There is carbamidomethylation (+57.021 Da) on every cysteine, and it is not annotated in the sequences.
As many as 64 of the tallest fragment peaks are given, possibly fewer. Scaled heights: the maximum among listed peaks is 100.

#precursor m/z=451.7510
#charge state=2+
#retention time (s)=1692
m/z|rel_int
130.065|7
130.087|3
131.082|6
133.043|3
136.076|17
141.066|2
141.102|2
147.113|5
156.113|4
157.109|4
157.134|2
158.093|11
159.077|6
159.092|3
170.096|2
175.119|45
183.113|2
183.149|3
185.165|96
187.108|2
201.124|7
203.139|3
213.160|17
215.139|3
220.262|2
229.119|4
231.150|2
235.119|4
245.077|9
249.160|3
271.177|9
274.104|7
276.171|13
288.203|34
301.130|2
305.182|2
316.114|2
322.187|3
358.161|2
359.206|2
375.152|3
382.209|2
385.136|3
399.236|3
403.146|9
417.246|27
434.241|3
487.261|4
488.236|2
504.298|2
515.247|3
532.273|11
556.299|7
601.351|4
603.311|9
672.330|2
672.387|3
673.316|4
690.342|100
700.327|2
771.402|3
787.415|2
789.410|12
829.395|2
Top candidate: LVSADELR (confidence 0.99)
PTMs: none
Calculated mass: 901.4869 Da
Precursor mass error: +0.6 ppm
Backbone bonds with an ion: 7 of 7
Taxon: Equus caballus
Observed mass: 901.487 Da
Residues the ladder does not order: none
Matched peaks:
690.342  y6
185.165  a2
175.119  y1
288.203  y2
417.246  y3
213.160  b2
789.410  y7
158.093  y1-NH3
532.273  y4
403.146  int(SADE)
271.177  y2-NH3
245.077  int(DE)
603.311  y5
274.104  int(SAD)
159.077  int(SA)
131.082  int(SA-CO)
673.316  y6-NH3
157.109  y1-H2O
399.236  y3-H2O
515.247  y4-NH3
771.402  y7-H2O
141.066  int(SA-H2O)
187.108  int(VS)
672.330  y6-H2O
358.161  int(DEL)
316.114  int(ADE)

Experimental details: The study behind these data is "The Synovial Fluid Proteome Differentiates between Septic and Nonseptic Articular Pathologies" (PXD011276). Taxon: Equus caballus. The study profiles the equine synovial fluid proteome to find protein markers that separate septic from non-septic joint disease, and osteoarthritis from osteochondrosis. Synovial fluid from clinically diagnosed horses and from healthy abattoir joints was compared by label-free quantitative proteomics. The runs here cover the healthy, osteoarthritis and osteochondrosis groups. Experimental condition: material: synovial fluid; health: healthy; collection: post mortem, abattoir; extract: ProteoMiner low-abundance protein enrichment, on-bead tryptic digest. The peptides result from digestion with trypsin. Measurements were performed with Q Exactive as the instrument.